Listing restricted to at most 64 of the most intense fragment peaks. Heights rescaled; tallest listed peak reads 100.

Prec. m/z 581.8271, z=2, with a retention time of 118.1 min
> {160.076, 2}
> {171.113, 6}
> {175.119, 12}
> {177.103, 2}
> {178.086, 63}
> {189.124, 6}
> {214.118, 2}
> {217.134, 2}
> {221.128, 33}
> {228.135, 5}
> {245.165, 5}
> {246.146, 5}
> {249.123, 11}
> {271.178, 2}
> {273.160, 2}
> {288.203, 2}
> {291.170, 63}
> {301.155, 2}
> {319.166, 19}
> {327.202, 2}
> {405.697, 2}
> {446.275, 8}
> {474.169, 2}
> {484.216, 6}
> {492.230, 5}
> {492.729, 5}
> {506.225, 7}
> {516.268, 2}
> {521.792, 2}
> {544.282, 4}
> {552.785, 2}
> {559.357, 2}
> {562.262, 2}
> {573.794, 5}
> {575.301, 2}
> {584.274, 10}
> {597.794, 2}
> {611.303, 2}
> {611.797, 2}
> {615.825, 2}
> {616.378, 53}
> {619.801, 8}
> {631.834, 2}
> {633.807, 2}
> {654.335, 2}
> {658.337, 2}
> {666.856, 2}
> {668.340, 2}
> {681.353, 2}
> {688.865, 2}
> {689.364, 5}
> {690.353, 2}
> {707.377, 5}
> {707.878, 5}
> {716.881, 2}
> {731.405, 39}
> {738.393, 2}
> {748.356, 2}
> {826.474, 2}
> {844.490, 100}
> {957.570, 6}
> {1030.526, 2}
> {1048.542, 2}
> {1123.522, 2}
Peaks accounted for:
- y1 +R, 175.119
- y2 +L, 288.203
- y4 +SA, 446.275
- y5 +I, 559.357
- y6 +G, 616.378
- y7 +D, 731.405
- y8 +L, 844.490
- y9 +I, 957.570
- b2 +(ac)-YI, 319.166
- y2-NH3, 271.178
- y8-H2O, 826.474
- b2-H2O, 301.155
- a1, 178.086
- a2, 291.170
- int(GI), 171.113
Matches: {"(ac)-YILDGISALR": "very strong, 99%"}
Chemical formula: C53H87N13O16
Calculated monoisotopic mass: 1161.6394 Da
Precursor error: +0.2 ppm
Share of listed intensity explained: 66%
Bonds covered: 8 of 9
Protein: Interleukin-6 (IL6, P05231)
Residues: 59-68
Precursor neutral mass: 1161.640 Da

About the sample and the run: Source organism: Homo sapiens. Sample details: material: monocyte culture supernatant (secretome); method: SDS-PAGE in-gel digest, nanoLC-MS/MS Q Exactive HCD, label-free. Digestion protease: trypsin. Precursor fragmentation: HCD.